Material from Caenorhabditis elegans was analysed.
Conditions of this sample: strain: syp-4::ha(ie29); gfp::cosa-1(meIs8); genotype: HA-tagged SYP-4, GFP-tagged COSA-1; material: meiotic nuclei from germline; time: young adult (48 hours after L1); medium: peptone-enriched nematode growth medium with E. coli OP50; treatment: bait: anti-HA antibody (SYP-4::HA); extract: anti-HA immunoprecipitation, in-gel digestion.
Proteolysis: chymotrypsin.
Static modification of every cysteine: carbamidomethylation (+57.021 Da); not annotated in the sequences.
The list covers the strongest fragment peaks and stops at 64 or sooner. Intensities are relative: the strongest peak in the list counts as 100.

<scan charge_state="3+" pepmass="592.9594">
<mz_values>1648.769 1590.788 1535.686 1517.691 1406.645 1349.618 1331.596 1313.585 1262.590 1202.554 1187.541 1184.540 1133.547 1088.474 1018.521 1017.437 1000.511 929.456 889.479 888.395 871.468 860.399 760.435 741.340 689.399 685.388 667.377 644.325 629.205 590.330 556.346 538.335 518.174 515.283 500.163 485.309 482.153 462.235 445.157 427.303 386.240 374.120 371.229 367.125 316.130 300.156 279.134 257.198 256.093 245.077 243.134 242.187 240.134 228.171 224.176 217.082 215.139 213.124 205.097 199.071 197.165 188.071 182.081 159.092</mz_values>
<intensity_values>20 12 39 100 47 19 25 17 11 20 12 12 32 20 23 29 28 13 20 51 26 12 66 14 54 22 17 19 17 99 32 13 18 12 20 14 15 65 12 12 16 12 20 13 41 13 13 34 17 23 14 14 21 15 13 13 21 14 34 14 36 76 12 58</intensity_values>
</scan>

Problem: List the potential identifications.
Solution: {"KIEGSEDEEAVKKEW": "almost certain"}

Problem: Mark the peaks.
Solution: imm. W 159.092; internal-SE-H2O 199.071; y1 205.097; internal-IE-CO 215.139; internal-SE 217.082; b2-H2O 224.176; internal-VK 228.171; b2 242.187; internal-IE 243.134; internal-ED 245.077; internal-KK 257.198; internal-IEG 300.156; y2-H2O 316.130; b3 371.229; internal-EDE 374.120; internal-KKE 386.240; internal-AVKK 427.303; internal-DEEA 445.157; y3 462.235; internal-VKKE 485.309; b5 515.283; y4 590.330; b6 644.325; y5 689.399; b7-H2O 741.340; y6 760.435; a8 860.399; y7-H2O 871.468; b8 888.395; y7 889.479; y8-H2O 1000.511; b9 1017.437; y8 1018.521; b10 1088.474; y9 1133.547; b11 1187.541; y10 1262.590; y11 1349.618; y12 1406.645; y13 1535.686; y14 1648.769